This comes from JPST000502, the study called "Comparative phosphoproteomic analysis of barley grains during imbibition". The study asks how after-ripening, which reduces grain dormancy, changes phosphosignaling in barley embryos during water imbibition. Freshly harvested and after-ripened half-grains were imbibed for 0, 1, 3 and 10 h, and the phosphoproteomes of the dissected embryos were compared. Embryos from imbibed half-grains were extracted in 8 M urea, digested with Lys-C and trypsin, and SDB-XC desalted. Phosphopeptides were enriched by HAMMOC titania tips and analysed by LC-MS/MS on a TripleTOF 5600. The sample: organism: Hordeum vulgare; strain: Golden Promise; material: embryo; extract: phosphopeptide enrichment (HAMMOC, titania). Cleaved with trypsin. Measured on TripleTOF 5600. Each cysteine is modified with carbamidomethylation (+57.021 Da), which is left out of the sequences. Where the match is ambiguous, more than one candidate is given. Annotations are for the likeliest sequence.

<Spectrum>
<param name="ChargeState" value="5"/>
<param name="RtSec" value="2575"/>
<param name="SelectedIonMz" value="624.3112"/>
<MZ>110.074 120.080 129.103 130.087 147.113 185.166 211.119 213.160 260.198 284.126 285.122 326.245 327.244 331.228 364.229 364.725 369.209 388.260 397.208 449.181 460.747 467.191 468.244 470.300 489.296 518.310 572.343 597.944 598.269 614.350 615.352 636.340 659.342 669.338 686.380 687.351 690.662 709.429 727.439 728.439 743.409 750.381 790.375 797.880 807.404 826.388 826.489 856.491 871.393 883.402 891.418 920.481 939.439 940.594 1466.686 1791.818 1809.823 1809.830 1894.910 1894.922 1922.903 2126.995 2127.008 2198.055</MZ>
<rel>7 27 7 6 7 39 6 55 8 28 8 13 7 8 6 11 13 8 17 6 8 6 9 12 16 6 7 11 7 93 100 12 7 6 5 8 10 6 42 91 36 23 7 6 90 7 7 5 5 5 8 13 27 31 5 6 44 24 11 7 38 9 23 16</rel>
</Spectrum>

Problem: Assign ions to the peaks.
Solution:
147.113 y1 +K
260.198 y2 +I
331.228 y3 +A
388.260 y4 +G
489.296 y5 +T
636.340 y6 +M(ox)
750.381 y7 +N
807.404 y8 +G
920.481 y9 +L
460.747 y9^2
687.351 b7
939.439 b9 +HD
1466.686 b14
797.880 b15^2 +Q
826.388 b16^2 +G
1809.823 b18 +TG
1922.903 b19 +L
690.662 b20^3 +F
2126.995 b21 +G
2198.055 b22 +A
129.103 y1-H2O
130.087 y1-NH3
572.343 y6-CH4SO
686.380 y7-CH4SO
743.409 y8-CH4SO
790.375 y8-NH3
856.491 y9-CH4SO
211.119 b2-NH3
669.338 b7-H2O
1791.818 b18-H2O
1894.910 a19
120.080 immonium F

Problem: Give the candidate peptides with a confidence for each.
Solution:
* ARETAGTHDADRGQQGTGLFGALGNM(ox)TGAIK, 0.99

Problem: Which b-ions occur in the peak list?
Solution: b7, b9, b14, b15, b16, b18, b19, b20, b21 and b22.